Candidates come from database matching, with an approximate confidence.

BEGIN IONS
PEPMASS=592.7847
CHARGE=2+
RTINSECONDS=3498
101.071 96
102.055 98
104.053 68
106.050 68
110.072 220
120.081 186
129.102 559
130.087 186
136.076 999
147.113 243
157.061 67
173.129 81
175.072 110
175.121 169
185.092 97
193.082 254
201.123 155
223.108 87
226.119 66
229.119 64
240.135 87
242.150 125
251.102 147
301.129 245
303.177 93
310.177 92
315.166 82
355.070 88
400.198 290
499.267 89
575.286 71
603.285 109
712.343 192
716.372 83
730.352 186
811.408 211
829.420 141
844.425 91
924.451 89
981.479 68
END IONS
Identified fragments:
y1 106.050
imm(H) 110.072
imm(Y) 136.076
y2-H2O 175.072
y2 193.082
int. YS-CO 223.108
int. YS 251.102
b2 301.129
b3 400.198
b4 499.267
b7-H2O 712.343
b7 730.352
b8-H2O 811.408
b8 829.420
Peptide: YHVVSGSVYSS (0.99)
Formula: C53H77N13O18; Calculated monoisotopic mass: 1183.5510 Da; Mass error: +3.3 ppm; Share of listed intensity explained: 50%; Backbone bonds with an ion: 7 of 10; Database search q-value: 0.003; Protein: FAS1 domain-containing protein (DPMN_136189, A0A9D4G0F2); Peptide ends: one end was not made by the enzyme

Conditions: Source species: Dreissena rostriformis bugensis. Recorded for this sample: material: digestive gland. The digesting enzyme was trypsin. Analysis was carried out on Q Exactive HF-X.